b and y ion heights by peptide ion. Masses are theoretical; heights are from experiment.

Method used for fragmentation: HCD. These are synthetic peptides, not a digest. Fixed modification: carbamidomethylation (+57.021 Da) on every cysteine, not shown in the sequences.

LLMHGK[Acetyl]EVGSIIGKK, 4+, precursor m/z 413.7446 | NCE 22
475.9343 / 100 "y13^3"
513.6290 / 69 "y14^3"
445.3133 / 27 "y4"
332.2292 / 16 "y3"
702.4509 / 15 "y7"
579.3481 / 12 "y11^2"
647.8775 / 12 "y12^2"
432.2541 / 11 "y12^3"
227.1754 / 10 "b2"
547.7868 / 8 "b10^2"
223.1603 / 7 "y4^2"
504.2708 / 6 "b9^2"
401.2633 / 5 "y8^2"
558.3973 / 5 "y5"
645.4294 / 5 "y6"
147.1128 / 4 "y1"
323.2183 / 4 "y6^2"
351.7291 / 3 "y7^2"
1094.5663 / 3 "b10"
851.4444 / 2 "b7"
279.7023 / 1 "y5^2"
386.5678 / 1 "y11^3"
465.7846 / 1 "y9^2"

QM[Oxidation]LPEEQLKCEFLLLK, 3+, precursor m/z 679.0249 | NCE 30
823.9448 / 100 "y13^2"
880.4868 / 31 "y14^2"
147.1128 / 15 "y1"
922.5067 / 14 "y7"
260.1969 / 13 "y2"
276.1013 / 11 "b2"
710.8970 / 10 "y11^2"
775.4183 / 10 "y12^2"
1050.6016 / 9 "y8"
373.2809 / 6 "y3"
525.8044 / 5 "y8^2"
389.1853 / 4 "b3"
633.4334 / 4 "y5"
646.3758 / 4 "y10^2"
486.3650 / 3 "y4"
762.4760 / 3 "y6"
1163.6857 / 3 "y9"
582.3465 / 1 "y9^2"

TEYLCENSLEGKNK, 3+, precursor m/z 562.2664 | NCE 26
727.8508 / 100 "y12^2"
231.0975 / 35 "b2"
589.7772 / 29 "y10^2"
646.3192 / 27 "y11^2"
792.3721 / 8 "y13^2"
394.1609 / 7 "b3"
446.2722 / 6 "y4"
575.3148 / 6 "y5"
1178.5470 / 4 "y10"
261.1557 / 3 "y2"
509.7618 / 3 "y9^2"
688.3988 / 3 "y6"
775.4308 / 3 "y7"
889.4738 / 3 "y8"
1018.5164 / 3 "y9"
147.1128 / 2 "y1"

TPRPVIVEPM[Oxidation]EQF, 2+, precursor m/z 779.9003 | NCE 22
892.5251 / 100 "b8"
667.2756 / 74 "y5"
697.3608 / 53 "b12^2"
763.4825 / 32 "b7"
664.4141 / 15 "b6"
294.1448 / 14 "y2"
633.3315 / 14 "b11^2"
1265.6559 / 14 "b11"
796.3182 / 13 "y6"
1136.6133 / 9 "b10"
355.2088 / 6 "b3"
423.1874 / 5 "y3"
551.3300 / 5 "b5"
895.3866 / 5 "y7"
568.8102 / 4 "b10^2"
495.2926 / 2 "b9^2"
1008.4706 / 2 "y8"
1204.5918 / 2 "y10"
166.0863 / 1 "y1"
570.2228 / 1 "y4"
680.8501 / 1 "y11^2"
729.3765 / 1 "y12^2"

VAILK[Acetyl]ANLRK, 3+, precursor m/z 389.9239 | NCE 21
499.3295 / 100 "y8^2"
534.8480 / 93 "y9^2"
442.7874 / 37 "y7^2"
171.1128 / 15 "b2"
386.2454 / 12 "y6^2"
601.3780 / 10 "y5"
771.4835 / 9 "y6"
884.5676 / 4 "y7"
284.1969 / 3 "b3"
530.3409 / 3 "y4"
397.2809 / 2 "b4"

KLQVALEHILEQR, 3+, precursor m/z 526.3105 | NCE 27
460.2716 / 100 "b8^2"
545.3042 / 98 "y4"
724.9146 / 75 "y12^2"
658.3882 / 56 "y5"
668.3726 / 56 "y11^2"
398.2272 / 38 "y6^2"
303.1775 / 37 "y2"
516.8137 / 36 "b9^2"
604.3433 / 32 "y10^2"
782.4771 / 32 "b7"
554.8091 / 22 "y9^2"
432.2201 / 20 "y3"
637.8770 / 18 "b11^2"
795.4471 / 16 "y6"
919.5359 / 15 "b8"
242.1863 / 10 "b2"
653.4344 / 9 "b6"
1108.6110 / 9 "y9"
573.3557 / 8 "b10^2"
924.4897 / 8 "y7"
519.2905 / 7 "y8^2"
175.1190 / 6 "y1"
462.7485 / 5 "y7^2"
540.3504 / 5 "b5"
1037.5739 / 5 "y8"
329.6978 / 2 "y5^2"
370.2449 / 2 "b3"
469.3133 / 2 "b4"

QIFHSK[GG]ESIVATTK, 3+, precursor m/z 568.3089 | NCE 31
519.3137 / 100 "y5"
719.4298 / 69 "y7"
731.3884 / 67 "y12^2"
420.2453 / 55 "y4"
613.3093 / 35 "b5"
848.4724 / 35 "y8"
632.3978 / 29 "y6"
248.1605 / 28 "y2"
349.2082 / 28 "y3"
147.1128 / 26 "y1"
657.8542 / 19 "y11^2"
787.9305 / 17 "y13^2"
589.3248 / 15 "y10^2"
1177.6423 / 11 "y10"
242.1499 / 10 "b2"
545.8088 / 8 "y9^2"
260.1605 / 3 "y5^2"